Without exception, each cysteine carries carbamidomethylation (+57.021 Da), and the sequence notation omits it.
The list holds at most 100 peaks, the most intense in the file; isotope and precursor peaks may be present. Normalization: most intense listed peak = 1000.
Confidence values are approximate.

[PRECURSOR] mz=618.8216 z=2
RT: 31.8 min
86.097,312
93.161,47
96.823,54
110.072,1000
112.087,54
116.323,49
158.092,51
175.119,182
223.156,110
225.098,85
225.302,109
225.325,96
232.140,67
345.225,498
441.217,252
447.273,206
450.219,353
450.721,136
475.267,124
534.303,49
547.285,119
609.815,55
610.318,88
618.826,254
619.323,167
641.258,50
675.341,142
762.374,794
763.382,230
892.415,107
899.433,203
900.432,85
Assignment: [-17.0265]-QIIHSQSDIGR
Match probability: 0.99
Modified residues: cyclisation to pyroglutamate on the N-terminus
Molecular formula: C52H85N17O18
Error: +2.3 ppm
Matched intensity: 82%
Cleavages seen: 7 of 10
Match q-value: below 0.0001
Protein match: Adenylyltransferase/sulfurtransferase MoeZ (moeZ, A0ABY6IB72)
Protein positions: 83-93
Species: Streptomyces peucetius
Measured neutral mass: 1235.629 Da
Identified fragments:
86.097	imm. L/I
110.072	imm. H
112.087	imm. R-NH3
158.092	y1-NH3
175.119	y1
225.098	int HS
232.140	y2
345.225	y3
441.217	y8-H2O²⁺
447.273	a4
450.219	y8²⁺
450.721	y8²⁺ isotope
475.267	b4
547.285	y5
609.815	precursor-H2O²⁺
675.341	y6
762.374	y7
763.382	y7 isotope
892.415	b8
899.433	y8
900.432	y8 isotope

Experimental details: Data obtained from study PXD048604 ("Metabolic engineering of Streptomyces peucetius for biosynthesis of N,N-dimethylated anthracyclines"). The sample derives from Streptomyces peucetius subsp. caesius. Proteolytic enzyme: trypsin. Setup: Q Exactive HF, HCD.